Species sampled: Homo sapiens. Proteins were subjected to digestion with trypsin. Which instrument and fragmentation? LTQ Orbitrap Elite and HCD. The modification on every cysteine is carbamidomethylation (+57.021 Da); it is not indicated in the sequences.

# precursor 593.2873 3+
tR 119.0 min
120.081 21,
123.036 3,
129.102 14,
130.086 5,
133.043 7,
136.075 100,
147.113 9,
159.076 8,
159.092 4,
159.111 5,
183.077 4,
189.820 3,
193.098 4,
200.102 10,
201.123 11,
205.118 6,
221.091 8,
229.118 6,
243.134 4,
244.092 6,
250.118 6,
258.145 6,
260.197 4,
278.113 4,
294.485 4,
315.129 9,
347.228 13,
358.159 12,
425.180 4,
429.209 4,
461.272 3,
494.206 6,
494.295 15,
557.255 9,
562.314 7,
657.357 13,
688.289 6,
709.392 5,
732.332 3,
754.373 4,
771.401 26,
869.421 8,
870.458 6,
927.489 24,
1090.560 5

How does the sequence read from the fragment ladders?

Neutral mass 1776.840 Da (precursor m/z 593.2873, 3+).

y series (read from the C-terminus; start 19.018, water plus a proton):
y1 147.113: +128.095 = K
y2 260.197: +113.084 = L/I
y3 347.228: +87.031 = S
y4 494.295: +147.067 = F
y5 657.357: +163.062 = Y
y6 771.401: +114.044 = N
y(n) 927.489: +156.088 = possibly R, or G + V (order not shown)
y(n) 1090.560: +163.071 = Y
From the final y ion to the whole peptide (MH+): 687.29 = residues not identified by this step

Stepping through the b ions from the N-terminus, beginning from a proton (1.007):
b2 200.102: +199.095 = possibly A + Q (order not shown)
b3 315.129: +115.027 = D
b5 557.255: +242.126 = possibly E + L/I, or K + N (order not shown)
b6 688.289: +131.034 = M

So far the sequence reads [199.095]D[242.126]MY[156.088]NYFSLK, with masses in place of the unread parts. Leu and Ile weigh the same, so both are written L.

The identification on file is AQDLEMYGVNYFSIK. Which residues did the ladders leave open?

AQ accounts for the 199.095 gap (calc. 199.096).
LE accounts for the 242.126 gap (calc. 242.127).
GV accounts for the 156.088 gap (calc. 156.090).
The peptide's calculated mass is 1776.839 Da.

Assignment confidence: very strong, 99%
Fragment assignments: [(136.075, "imm. Y"), (771.401, "y6"), (927.489, "y8"), (120.081, "imm. F"), (494.295, "y4"), (129.102, "y1-H2O"), (347.228, "y3"), (657.357, "y5"), (358.159, "int(DLE)"), (201.123, "int(SI)"), (200.102, "b2"), (557.255, "b5"), (147.113, "y1"), (315.129, "b3"), (221.091, "int(YG)"), (244.092, "int(QD)"), (688.289, "b6"), (250.118, "int(NY-CO)"), (229.118, "int(DL)"), (1090.560, "y9"), (130.086, "y1-NH3"), (193.098, "int(YG-CO)"), (243.134, "int(LE)"), (183.077, "b2-NH3"), (754.373, "y6-NH3"), (260.197, "y2"), (425.180, "int(NYF)"), (278.113, "int(NY)")]